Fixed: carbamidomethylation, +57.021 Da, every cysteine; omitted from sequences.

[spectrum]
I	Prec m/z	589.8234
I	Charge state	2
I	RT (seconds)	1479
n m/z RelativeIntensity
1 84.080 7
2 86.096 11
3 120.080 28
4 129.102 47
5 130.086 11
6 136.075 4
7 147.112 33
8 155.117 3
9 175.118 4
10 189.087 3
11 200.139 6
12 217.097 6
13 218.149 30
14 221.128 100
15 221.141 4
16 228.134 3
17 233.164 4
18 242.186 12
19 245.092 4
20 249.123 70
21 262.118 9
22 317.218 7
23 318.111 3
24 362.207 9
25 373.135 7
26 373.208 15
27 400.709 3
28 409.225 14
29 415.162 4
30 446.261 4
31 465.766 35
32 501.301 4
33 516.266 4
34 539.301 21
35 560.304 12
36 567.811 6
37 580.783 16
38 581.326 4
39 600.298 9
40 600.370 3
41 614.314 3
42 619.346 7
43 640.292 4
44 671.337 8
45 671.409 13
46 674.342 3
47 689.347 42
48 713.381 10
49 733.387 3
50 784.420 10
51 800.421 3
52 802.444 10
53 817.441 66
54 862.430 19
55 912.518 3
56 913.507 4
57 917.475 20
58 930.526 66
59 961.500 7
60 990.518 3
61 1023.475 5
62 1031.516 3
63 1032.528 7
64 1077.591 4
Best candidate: TFLKENEVAK - 99%
Modifications: none; Calculated monoisotopic mass: 1177.6343 Da; Precursor error: -1.7 ppm; Measured neutral mass: 1177.632 Da
Fragment assignments:
221.128,a2
249.123,b2
930.526,y8
817.441,y7
129.102,y1-H2O
689.347,y6
465.766,y8 2+
147.112,y1
218.149,y2
120.080,Imm-F
539.301,y9 2+
862.430,b7
409.225,y7 2+
560.304,y5
242.186,internal-LK
130.086,y1-NH3
86.096,Imm-L/I
362.207,b3
671.337,y6-H2O
84.080,Imm-K-NH3
1032.528,b9
317.218,y3
961.500,b8
373.135,internal-ENE
619.346,b5
200.139,y2-H2O
913.507,y8-NH3
1077.591,y9
446.261,y4
400.709,y7-NH3 2+
733.387,b6
800.421,y7-NH3
912.518,y8-H2O

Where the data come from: This one is from Prevotella intermedia ATCC 25611 = DSM 20706. Sample details: strain: ATCC 25611; medium: brain-heart infusion and tryptic soy broth with hemin, vitamin K and cysteine; time: 24 h growth. enzyme=trypsin. The instrument was Orbitrap Fusion Lumos, and the fragmentation method was HCD.